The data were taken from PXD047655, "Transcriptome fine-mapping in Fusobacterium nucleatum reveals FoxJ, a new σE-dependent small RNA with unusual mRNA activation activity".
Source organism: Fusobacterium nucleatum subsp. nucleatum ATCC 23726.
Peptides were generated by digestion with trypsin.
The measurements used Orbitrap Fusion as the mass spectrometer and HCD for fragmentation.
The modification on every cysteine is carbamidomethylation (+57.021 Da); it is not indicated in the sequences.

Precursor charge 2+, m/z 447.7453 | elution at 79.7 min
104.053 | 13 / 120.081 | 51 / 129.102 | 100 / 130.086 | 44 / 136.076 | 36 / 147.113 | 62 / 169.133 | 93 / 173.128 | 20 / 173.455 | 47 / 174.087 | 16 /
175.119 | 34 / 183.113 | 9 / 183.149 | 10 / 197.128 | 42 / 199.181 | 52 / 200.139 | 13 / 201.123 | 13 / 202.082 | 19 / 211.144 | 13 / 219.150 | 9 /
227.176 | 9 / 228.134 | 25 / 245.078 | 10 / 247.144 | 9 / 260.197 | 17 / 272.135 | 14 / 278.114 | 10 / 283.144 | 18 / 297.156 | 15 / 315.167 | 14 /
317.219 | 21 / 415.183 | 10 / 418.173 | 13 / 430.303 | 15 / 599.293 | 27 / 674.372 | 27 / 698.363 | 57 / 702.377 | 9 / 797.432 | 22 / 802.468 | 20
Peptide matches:
#1 PVVFYNR: good
PTMs: none
Precursor mass error: +0.1 ppm
Explained intensity: 35%
Protein: D-galactose/methyl-galactoside binding periplasmic protein MglB (mglB, D5RD12)
Measured neutral mass: 893.476 Da
Order taken from the database: F4-N6
Ions assigned:
104.053 | 13 (?) / 120.081 | 51 (imm F) / 129.102 | 100 (?) / 130.086 | 44 (?) / 136.076 | 36 (imm Y) / 147.113 | 62 (?) / 169.133 | 93 (a2) / 173.128 | 20 (?) / 173.455 | 47 (?) / 174.087 | 16 (?) /
175.119 | 34 (y1) / 183.113 | 9 (?) / 183.149 | 10 (?) / 197.128 | 42 (b2) / 199.181 | 52 (?) / 200.139 | 13 (?) / 201.123 | 13 (?) / 202.082 | 19 (?) / 211.144 | 13 (?) / 219.150 | 9 (?) /
227.176 | 9 (?) / 228.134 | 25 (?) / 245.078 | 10 (?) / 247.144 | 9 (?) / 260.197 | 17 (?) / 272.135 | 14 (y2-NH3) / 278.114 | 10 (?) / 283.144 | 18 (?) / 297.156 | 15 (?) / 315.167 | 14 (?) /
317.219 | 21 (?) / 415.183 | 10 (?) / 418.173 | 13 (?) / 430.303 | 15 (?) / 599.293 | 27 (y4) / 674.372 | 27 (?) / 698.363 | 57 (y5) / 702.377 | 9 (?) / 797.432 | 22 (y6) / 802.468 | 20 (?)